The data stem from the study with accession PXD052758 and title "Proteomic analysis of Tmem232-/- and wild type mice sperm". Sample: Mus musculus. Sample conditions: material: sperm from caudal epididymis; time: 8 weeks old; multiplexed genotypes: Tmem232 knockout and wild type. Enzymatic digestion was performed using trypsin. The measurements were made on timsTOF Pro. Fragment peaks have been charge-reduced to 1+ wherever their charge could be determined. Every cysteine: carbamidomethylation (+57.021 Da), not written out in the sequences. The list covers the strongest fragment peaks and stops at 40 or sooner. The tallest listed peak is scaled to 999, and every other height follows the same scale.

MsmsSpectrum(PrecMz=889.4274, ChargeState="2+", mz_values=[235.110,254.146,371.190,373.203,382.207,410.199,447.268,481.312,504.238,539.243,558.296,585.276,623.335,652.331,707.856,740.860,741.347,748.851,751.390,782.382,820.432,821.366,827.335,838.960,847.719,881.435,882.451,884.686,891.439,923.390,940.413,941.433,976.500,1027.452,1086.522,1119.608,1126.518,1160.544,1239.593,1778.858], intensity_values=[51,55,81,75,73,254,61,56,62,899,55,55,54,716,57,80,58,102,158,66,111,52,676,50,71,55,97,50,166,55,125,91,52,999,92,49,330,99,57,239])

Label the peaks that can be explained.
504.238 -> y4, 827.335 -> y6 +CY, 940.413 -> y7 +L, 1027.452 -> y8 +S, 1126.518 -> y9 +V, 1239.593 -> y10 +L, 748.851 -> y12 2+ +QE, 410.199 -> b4, 539.243 -> b5 +E, 652.331 -> b6 +L, 751.390 -> b7 +V, 923.390 -> y7-NH3, 820.432 -> b8-H2O, 254.146 -> a3, 382.207 -> a4, 371.190 -> internal QEL

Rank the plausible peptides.
[-17.0265]-QAVQELVSLCYEEAR
Certainty: near certain, 99%

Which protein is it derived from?
Alpha-N-acetylglucosaminidase (Naglu, O88325), residues 564 to 578.

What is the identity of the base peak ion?
What appears at m/z 1027.452 is y8, namely the last 8 residues (SLCYEEAR), charge 1+.

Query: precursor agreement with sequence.
The theoretical value, m/z 889.4249, yields a relative error of +2.8 ppm.